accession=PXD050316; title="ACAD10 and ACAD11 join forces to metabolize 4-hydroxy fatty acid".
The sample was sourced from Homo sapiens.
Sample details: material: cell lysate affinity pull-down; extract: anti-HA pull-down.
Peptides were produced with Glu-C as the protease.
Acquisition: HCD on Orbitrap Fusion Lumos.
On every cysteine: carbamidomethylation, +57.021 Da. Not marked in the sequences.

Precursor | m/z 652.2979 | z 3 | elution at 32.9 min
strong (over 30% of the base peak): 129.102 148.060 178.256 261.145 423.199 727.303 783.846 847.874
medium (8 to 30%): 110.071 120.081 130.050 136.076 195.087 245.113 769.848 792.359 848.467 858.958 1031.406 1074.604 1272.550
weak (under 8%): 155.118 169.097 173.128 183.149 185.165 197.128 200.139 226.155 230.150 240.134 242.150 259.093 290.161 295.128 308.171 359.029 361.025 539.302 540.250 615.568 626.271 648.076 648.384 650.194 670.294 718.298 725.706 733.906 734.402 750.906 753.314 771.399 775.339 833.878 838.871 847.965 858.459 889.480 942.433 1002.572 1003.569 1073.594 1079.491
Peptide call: HGIDPTGTYHGDSDLQLE [99%]
Modifications: none; Monoisotopic mass: 1953.8704 Da; Precursor mass error: +0.7 ppm; Share of listed intensity explained: 51%
Matched peaks: 148.060 y1, 261.145 y2, 195.087 b2, 308.171 b3, 423.199 b4, 942.433 b9, 1079.491 b10, 540.250 b10^2, 626.271 b12^2, 727.303 b14^2, 783.846 b15^2, 847.874 b16^2, 130.050 y1-H2O, 290.161 b3-H2O, 718.298 b14-H2O^2, 838.871 b16-H2O^2, 242.150 LQ internal, 110.071 immonium H, 136.076 immonium Y